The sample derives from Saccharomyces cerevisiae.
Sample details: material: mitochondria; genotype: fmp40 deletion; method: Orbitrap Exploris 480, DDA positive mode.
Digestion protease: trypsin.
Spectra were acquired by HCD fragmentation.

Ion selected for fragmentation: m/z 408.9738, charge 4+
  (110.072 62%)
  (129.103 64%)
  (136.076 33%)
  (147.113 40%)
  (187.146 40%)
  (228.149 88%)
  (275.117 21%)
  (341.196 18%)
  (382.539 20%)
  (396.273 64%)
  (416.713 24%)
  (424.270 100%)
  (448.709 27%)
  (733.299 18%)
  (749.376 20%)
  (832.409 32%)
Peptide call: RAPVVTIM(ox)GHVDHGK (90%)
Mods: oxidation on M8; Calculated monoisotopic mass: 1631.8566 Da; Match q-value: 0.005; Protein match: Translation initiation factor IF-2, mitochondrial (IFM1, P25038); Neutral mass: 1631.866 Da
Fragment assignments:
147.113  y1 +K
341.196  y3 +HG
749.376  y7
448.709  y8^2 +M(ox)
228.149  b2 +RA
424.270  b4 +PV
129.103  y1-H2O
832.409  y8-CH4SO
416.713  y8-CH4SO^2
396.273  a4
110.072  imm H